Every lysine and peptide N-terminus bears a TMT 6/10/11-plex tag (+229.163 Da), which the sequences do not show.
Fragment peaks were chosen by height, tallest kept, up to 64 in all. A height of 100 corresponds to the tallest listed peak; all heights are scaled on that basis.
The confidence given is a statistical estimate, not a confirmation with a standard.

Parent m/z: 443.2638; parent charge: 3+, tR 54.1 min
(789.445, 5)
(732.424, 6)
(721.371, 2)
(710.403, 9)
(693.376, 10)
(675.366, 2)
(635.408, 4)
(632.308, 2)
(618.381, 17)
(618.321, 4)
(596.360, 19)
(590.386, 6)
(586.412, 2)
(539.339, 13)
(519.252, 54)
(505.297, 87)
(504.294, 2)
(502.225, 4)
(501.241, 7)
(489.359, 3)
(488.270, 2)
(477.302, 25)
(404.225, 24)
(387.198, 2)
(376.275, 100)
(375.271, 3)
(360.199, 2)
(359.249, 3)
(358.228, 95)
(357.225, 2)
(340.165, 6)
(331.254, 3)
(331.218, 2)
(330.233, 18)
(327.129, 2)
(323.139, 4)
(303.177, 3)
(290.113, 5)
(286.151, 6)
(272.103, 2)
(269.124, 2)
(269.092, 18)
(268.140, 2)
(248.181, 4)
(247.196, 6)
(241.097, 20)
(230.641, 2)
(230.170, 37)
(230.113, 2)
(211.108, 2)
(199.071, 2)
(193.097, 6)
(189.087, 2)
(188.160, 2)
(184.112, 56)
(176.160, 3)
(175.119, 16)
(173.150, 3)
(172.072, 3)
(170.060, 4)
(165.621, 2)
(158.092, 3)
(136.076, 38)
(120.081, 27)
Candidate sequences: {"QFLNGYK": "99%"}
Modifications: only the fixed ones; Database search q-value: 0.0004; Neutral mass: 1326.770 Da; Order not shown by the fragments: none
Fragment assignments: 376.28 y1, 358.23 b1, 505.30 b2, 136.08 imm. Y, 230.17 cleaved tag, 120.08 imm. F, 477.30 a2, 596.36 y3, 330.23 a1, 618.38 b3, 539.34 y2, 693.38 y4-NH3, 710.40 y4, 590.39 a3, 732.42 b4, 789.45 b5, 172.07 internal-NG, 359.25 y1-NH3, 488.27 b2-NH3

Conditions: The specimen is from Drosophila melanogaster. Sample details: run type: fraction series; strain: w1118; material: thorax (skeletal muscle), male; mixed conditions: age 1 week and 8 weeks; fraction: 11. Proteins were digested with trypsin. Spectra were acquired by HCD fragmentation; the instrument was Orbitrap Fusion.